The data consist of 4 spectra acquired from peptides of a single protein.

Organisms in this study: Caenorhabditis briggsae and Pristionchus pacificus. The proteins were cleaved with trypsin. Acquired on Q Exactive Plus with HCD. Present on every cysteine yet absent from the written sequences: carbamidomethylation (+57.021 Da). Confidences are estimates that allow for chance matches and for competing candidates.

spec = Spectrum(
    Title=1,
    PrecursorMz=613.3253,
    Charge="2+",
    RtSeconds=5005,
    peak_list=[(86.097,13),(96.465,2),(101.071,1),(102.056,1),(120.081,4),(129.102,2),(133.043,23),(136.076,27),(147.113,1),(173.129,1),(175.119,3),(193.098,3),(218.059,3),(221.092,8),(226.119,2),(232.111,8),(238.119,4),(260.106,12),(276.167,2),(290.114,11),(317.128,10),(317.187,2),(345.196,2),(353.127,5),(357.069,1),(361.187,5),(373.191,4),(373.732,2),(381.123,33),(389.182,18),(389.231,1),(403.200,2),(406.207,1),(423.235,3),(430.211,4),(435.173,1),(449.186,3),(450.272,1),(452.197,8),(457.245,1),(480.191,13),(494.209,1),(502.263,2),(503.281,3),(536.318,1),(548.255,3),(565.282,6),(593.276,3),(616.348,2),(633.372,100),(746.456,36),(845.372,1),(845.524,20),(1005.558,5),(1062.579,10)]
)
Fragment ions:
175.119  y1 +R
276.167  y2 +T
423.235  y3 +F
536.318  y4 +I
633.372  y5 +P
317.187  y5²⁺
746.456  y6 +I
373.732  y6²⁺
845.524  y7 +V
1005.558  y8 +C
503.281  y8²⁺
1062.579  y9 +G
221.092  b2 +YG
381.123  b3 +C
480.191  b4 +V
593.276  b5 +I
406.207  y3-NH3
616.348  y5-NH3
193.098  a2
353.127  a3
452.197  a4
565.282  a5
218.059  internal-GC
232.111  internal-CV-CO
260.106  internal-CV
317.128  internal-GCV
373.191  internal-CVI
430.211  internal-GCVI
86.097  imm(L/I)
120.081  imm(F)
133.043  imm(C(cam))
136.076  imm(Y)
Peptide call: YGCVIPIFTR
Reliability: very high, 99%
Next best: none in contention

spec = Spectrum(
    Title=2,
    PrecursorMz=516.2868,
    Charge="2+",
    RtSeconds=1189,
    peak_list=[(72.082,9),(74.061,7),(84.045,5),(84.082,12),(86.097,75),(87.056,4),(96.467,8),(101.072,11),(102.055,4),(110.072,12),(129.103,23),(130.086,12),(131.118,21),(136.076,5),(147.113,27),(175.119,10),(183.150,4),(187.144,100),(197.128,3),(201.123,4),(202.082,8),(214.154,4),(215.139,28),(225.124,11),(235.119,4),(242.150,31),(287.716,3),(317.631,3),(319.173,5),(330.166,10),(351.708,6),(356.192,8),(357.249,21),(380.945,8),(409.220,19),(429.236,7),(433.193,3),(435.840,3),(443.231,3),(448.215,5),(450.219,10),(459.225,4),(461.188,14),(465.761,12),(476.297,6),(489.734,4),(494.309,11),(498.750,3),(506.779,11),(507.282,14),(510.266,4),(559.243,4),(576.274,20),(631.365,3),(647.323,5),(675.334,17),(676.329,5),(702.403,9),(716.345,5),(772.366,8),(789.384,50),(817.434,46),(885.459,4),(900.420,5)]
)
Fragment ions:
147.113  y1 +K
357.249  y3 +PI
494.309  y4 +H
631.365  y5 +H
702.403  y6 +A
351.708  y6²⁺
817.434  y7 +D
409.220  y7²⁺
465.761  y8²⁺ +L
215.139  b2 +TL
330.166  b3 +D
772.366  b7
885.459  b8 +I
443.231  b8²⁺
129.103  y1-H2O
130.086  y1-NH3
476.297  y4-H2O
197.128  b2-H2O
74.061  a1
187.144  a2
507.282  p-H2O²⁺
235.119  internal-HP
461.188  internal-DAHH
84.082  imm(K-NH3)
86.097  imm(L/I)
110.072  imm(H)
Peptide call: TLDAHHPIK
Reliability: very high, 99%
Next best: none in contention

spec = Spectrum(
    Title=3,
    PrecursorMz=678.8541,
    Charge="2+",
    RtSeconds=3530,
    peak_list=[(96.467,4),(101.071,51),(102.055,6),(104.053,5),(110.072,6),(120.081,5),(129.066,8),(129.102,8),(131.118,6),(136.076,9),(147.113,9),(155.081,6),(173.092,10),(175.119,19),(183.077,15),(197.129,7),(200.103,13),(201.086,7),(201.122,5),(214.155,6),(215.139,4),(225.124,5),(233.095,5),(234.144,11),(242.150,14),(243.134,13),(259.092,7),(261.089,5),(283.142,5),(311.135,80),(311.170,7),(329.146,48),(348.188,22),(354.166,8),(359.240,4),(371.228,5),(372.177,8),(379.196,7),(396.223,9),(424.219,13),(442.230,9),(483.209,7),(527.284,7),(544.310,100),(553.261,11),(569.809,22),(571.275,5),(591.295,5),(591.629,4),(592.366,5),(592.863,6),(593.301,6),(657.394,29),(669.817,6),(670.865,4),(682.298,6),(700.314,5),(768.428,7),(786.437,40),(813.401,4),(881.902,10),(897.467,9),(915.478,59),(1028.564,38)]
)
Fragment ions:
147.113  y1 +K
234.144  y2 +S
348.188  y3 +N
544.310  y5 +PV
657.394  y6 +L
786.437  y7 +E
915.478  y8 +E
1028.564  y9 +L
201.086  b2 +EA
329.146  b3 +Q
442.230  b4 +L
571.275  b5 +E
700.314  b6 +E
813.401  b7 +L
129.102  y1-H2O
527.284  y5-NH3
768.428  y7-H2O
897.467  y8-H2O
569.809  y10-H2O²⁺
183.077  b2-H2O
311.135  b3-H2O
424.219  b4-H2O
553.261  b5-H2O
102.055  a1
173.092  a2
197.129  internal-PV
200.103  internal-AQ
214.155  internal-QL-CO
215.139  internal-LE-CO
225.124  internal-LE-H2O
242.150  internal-QL
243.134  internal-LE
259.092  internal-EE
311.170  internal-PVN
354.166  internal-LEE-H2O
372.177  internal-LEE
101.071  imm(Q)
Peptide call: EAQLEELPVNSK
Reliability: very high, 99%
Next best: none in contention

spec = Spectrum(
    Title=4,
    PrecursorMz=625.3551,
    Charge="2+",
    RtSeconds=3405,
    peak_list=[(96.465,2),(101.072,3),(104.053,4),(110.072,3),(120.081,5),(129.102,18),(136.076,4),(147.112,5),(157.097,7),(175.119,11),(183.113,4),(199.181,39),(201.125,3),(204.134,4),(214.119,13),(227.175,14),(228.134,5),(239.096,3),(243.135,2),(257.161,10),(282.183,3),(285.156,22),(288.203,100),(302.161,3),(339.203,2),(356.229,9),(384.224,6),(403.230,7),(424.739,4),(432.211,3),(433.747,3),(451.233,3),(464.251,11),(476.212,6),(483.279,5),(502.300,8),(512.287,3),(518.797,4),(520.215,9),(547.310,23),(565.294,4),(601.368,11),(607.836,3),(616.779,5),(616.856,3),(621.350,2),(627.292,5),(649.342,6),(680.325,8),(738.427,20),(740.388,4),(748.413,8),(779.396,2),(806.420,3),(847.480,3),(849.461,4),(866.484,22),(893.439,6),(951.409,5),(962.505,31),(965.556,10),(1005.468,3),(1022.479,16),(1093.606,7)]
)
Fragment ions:
175.119  y1 +R
288.203  y2 +L
403.230  y3 +D
502.300  y4 +V
601.368  y5 +V
738.427  y6 +H
866.484  y7 +Q
433.747  y7²⁺
965.556  y8 +V
483.279  y8²⁺
518.797  y9²⁺ +A
1093.606  y10 +G
547.310  y10²⁺
157.097  b2 +GV
214.119  b3 +G
285.156  b4 +A
384.224  b5 +V
512.287  b6 +Q
649.342  b7 +H
748.413  b8 +V
847.480  b9 +V
962.505  b10 +D
849.461  y7-NH3
424.739  y7-H2O²⁺
129.102  a2
257.161  a4
356.229  a5
621.350  a7
228.134  internal-VQ
451.233  internal-HVVD
101.072  imm(Q)
110.072  imm(H)
Peptide call: GVGAVQHVVDLR
Reliability: very high, 99%
Next best: none in contention
Likely also present: LIENVDTPYGK/2 at m/z 624.83, with y1 147.112, y2 204.134, b2 227.175, y4 464.251, y6 680.325, y7 779.396, y8 893.439, y9 1022.479

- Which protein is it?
  Acetyl-CoA carboxylase (WBGene00095227, A0A2A6CU41, Pristionchus pacificus).